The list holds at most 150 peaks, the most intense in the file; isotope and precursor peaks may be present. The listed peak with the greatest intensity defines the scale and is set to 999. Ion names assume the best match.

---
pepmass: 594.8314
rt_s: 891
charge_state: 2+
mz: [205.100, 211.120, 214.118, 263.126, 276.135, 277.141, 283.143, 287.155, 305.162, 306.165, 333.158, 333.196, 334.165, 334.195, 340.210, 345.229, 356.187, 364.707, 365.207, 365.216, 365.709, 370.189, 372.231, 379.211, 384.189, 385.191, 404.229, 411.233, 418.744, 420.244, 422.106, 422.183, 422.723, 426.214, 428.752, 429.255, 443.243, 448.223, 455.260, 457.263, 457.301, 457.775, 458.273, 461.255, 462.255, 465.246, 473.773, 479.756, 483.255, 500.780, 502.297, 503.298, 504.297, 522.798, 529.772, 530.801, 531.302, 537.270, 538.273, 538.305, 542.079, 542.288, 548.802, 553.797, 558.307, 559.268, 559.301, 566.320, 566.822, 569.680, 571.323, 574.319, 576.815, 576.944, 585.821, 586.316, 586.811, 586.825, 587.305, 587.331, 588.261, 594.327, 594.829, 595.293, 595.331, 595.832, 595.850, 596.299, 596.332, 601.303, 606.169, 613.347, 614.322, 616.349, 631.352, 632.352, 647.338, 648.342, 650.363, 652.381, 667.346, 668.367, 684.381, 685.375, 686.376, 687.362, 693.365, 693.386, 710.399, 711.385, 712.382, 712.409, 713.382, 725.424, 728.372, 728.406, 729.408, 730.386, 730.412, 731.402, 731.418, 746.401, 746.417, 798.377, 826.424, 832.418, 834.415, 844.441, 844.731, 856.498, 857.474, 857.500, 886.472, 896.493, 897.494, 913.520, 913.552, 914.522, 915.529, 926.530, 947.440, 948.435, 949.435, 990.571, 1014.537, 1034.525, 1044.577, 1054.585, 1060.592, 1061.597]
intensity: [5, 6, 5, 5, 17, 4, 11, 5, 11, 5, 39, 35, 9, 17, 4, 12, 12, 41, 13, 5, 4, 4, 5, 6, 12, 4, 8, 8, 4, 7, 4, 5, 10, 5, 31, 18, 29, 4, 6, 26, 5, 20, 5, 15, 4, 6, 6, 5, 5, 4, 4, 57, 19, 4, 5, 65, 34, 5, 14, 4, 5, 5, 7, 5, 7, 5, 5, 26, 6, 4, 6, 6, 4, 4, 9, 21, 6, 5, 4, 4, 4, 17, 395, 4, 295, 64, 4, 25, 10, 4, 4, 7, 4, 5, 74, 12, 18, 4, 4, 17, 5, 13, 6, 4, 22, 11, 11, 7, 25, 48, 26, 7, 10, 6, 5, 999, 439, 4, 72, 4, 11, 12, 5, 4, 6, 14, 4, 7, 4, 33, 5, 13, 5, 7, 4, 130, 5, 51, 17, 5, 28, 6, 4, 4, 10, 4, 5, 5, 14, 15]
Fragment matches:
- 345.229: y3 +VAR
- 503.298: y5 +GT
- 631.352: y6 +Q
- 728.406: y7 +P
- 364.707: y7 2+
- 856.498: y8 +K
- 428.752: y8 2+
- 913.520: y9 +G
- 457.263: y9 2+
- 1060.592: y10 +F
- 530.801: y10 2+
- 566.320: y11 2+ +A
- 276.135: b3 +GAF
- 333.158: b4 +G
- 461.255: b5 +K
- 558.307: b6 +P
- 686.376: b7 +Q
- 844.441: b9 +GT
- 422.723: b9 2+
- 1014.537: b11 +VA
- 613.347: y6-H2O
- 614.322: y6-NH3
- 710.399: y7-H2O
- 711.385: y7-NH3
- 356.187: y7-NH3 2+
- 420.244: y8-NH3 2+
- 896.493: y9-NH3
- 443.243: b5-H2O
- 826.424: b9-H2O
- 305.162: a4
- 585.821: precursor-H2O 2+
- 586.316: precursor-NH3 2+
- 594.829: precursor 2+
- 205.100: int FG
- 283.143: int PQG
- 333.196: int FGK
- 384.189: int PQGT
- 404.229: int AFGK
- 411.233: int GKPQ
- 483.255: int PQGTV
- 277.141: b3 isotope
- 306.165: a4 isotope
- 365.207: y7 2+ isotope
- 365.709: y7 2+ 2nd isotope
- 385.191: int PQGT isotope
- 429.255: y8 2+ isotope
- 462.255: b5 isotope
- 504.297: y5 isotope
- 531.302: y10 2+ isotope
- 566.822: y11 2+ isotope
- 595.331: precursor 2+ isotope
- 595.832: precursor 2+ 2nd isotope
- 596.332: precursor 2+ 3rd isotope
- 632.352: y6 isotope
- 712.382: y7-NH3 isotope
- 713.382: y7-NH3 2nd isotope
- 729.408: y7 isotope
- 730.412: y7 2nd isotope
- 731.418: y7 3rd isotope
- 857.500: y8 isotope
- 897.494: y9-NH3 isotope
- 914.522: y9 isotope
- 915.529: y9 2nd isotope
- 1061.597: y10 isotope
Proposed peptide: GAFGKPQGTVAR, 0.99
Molecular formula: C52H85N17O15; Monoisotopic mass: 1187.6411 Da; Intensity explained: 86%; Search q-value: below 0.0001; Observed mass: 1187.648 Da; Residues the ladder does not order: G8-T9, V10-A11

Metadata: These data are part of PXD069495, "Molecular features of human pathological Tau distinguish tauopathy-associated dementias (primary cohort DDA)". The sample analysed here came from Homo sapiens. Experimental condition: material: cerebral cortex; clinical group: chronic traumatic encephalopathy; extract: sarkosyl-insoluble fraction. Digestion protease: trypsin. These spectra were measured on timsTOF Pro.